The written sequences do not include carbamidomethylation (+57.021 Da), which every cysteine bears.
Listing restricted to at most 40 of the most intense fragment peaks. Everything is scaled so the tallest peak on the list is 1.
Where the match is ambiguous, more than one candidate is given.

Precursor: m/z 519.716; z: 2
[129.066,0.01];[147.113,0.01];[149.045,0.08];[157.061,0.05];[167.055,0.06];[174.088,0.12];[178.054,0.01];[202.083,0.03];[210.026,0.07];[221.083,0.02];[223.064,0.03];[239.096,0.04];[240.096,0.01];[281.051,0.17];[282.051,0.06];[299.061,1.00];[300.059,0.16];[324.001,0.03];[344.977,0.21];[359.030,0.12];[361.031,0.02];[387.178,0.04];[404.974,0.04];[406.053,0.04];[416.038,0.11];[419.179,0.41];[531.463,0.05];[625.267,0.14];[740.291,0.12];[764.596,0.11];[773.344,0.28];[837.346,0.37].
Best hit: NSPDMEAM(ox)K
Probability correct: 0.60
Close rivals: NSPDM(ox)EAMK, 0.35
The fragments leave the site open.
Observed mass: 1037.417 Da
Matched peaks, taking the likeliest candidate: 147.11 = y1; 174.09 = a2; 202.08 = b2; 387.18 = y7-CH4SO++; 419.18 = y7++; 625.27 = y5; 740.29 = y6; 773.34 = y7-CH4SO; 837.35 = y7

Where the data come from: The digest was prepared with trypsin. Spectrometer: Q Exactive.